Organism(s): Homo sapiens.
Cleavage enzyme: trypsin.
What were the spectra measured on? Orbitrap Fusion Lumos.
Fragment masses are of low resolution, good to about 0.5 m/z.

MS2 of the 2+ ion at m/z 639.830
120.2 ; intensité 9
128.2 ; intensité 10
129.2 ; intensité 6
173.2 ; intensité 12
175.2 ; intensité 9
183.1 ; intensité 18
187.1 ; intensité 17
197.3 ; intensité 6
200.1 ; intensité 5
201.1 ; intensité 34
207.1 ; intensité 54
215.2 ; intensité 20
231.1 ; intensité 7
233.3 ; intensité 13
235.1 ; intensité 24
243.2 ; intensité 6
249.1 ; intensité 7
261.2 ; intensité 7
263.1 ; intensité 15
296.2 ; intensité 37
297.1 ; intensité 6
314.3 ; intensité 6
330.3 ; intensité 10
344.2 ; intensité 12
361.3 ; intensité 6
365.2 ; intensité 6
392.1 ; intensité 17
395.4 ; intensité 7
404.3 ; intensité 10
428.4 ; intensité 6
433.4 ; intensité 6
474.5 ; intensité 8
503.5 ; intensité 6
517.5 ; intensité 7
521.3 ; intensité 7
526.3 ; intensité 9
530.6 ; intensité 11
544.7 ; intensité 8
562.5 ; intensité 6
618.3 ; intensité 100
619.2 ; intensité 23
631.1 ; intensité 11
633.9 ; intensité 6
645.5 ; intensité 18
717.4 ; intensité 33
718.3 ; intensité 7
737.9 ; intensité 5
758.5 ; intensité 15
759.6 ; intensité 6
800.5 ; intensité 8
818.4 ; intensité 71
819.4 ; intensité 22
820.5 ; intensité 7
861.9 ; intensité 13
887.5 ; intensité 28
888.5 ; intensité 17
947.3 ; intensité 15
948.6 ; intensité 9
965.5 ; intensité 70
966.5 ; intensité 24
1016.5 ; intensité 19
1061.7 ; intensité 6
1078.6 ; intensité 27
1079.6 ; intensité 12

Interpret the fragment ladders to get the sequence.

Converting the precursor at m/z 639.830 (2+) to neutral mass gives 1277.645 Da.

Reading the y ions from the C-terminus, with water plus a proton (19.018) as the start:
y1 175.2: +156.2 = R
y3 392.1: +216.9 = tentatively C(+57.02) + G, order unknown
y4 521.3: +129.2 = E
y5 618.3: +97.0 = P
y6 717.4: +99.1 = V
y7 818.4: +101.0 = T
y8 965.5: +147.1 = F
y9 1078.6: +113.1 = L/I
Spacing between the final y ion and MH+: 200.1 = tentatively A + E, or L/I + S, or T + V, order unknown

The b series goes from the N-terminus, and its starting value is a proton (1.007):
b2 201.1: +200.1 = tentatively A + E, or L/I + S, or T + V, order unknown
b3 314.3: +113.2 = L/I
b5 562.5: +248.2 = tentatively F + T, or M(+15.99) + T, order unknown
b7 758.5: +196.0 = tentatively P + V, order unknown
b8 887.5: +129.0 = E
The gap from the last b ion to the whole peptide (MH+, less water) is 373.1, which corresponds to an unresolved gap

That gives <200.1>LFTVPE<216.9>R; these steps do not settle the rest. L stands for leucine or isoleucine, which have the same mass.

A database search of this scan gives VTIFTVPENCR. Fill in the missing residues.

200.1 = VT (calculated 200.116)
216.9 = NC (calculated 217.052)
Its calculated mass is 1277.644 Da, and the precursor gives 1277.645.

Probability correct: 99%
Identified fragments: imm F (120.2), a2 (173.2), y1 (175.2), b2-H2O (183.1), b2 (201.1), y2-NH3 (261.2), b3-H2O (296.2), b3 (314.3), y3 (392.1), a4 (433.4), y4 (521.3), b5 (562.5), y5 (618.3), y5 13C (619.2), prec-H2O²⁺ (631.1), y6 (717.4), y6 13C (718.3), b7 (758.5), b7 13C (759.6), y7 (818.4), y7 13C (819.4), b8 (887.5), b8 13C (888.5), y8 (965.5), y8 13C (966.5), y9 (1078.6), y9 13C (1079.6)